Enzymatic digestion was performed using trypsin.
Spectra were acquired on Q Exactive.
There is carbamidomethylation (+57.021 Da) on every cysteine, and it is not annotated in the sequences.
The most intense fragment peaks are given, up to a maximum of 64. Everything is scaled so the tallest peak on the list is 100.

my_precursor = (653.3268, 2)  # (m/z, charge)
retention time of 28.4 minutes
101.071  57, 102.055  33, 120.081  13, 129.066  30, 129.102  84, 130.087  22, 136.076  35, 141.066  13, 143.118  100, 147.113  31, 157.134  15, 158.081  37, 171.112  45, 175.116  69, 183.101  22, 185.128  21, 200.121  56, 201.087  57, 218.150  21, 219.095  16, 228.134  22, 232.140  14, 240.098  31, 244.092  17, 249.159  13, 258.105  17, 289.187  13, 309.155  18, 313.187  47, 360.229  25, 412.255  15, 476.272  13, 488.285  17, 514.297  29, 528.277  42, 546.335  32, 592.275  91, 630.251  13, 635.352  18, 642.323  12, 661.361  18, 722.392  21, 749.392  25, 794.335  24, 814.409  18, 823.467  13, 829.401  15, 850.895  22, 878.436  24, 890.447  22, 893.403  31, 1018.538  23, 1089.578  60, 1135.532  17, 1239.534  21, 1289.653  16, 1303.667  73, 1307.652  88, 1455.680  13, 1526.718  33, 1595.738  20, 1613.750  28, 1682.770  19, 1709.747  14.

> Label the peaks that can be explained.
147.113 → y1
218.150 → y2
289.187 → y3
488.285 → y5
635.352 → y6
749.392 → y7
878.436 → y8
1135.532 → y10
171.112 → b2
129.102 → y1-H2O
130.087 → y1-NH3
143.118 → a2
101.071 → imm. Q
102.055 → imm. E
120.081 → imm. F

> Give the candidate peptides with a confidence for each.
- AVEQENFQAAAK - 99%
Likely interfering peptide: LAQVVSDPSM[Oxidation]NK (2+, m/z 652.83): b2 185.128, b3 313.187, b4 412.255, y5 592.275, y7 794.335, y8 893.403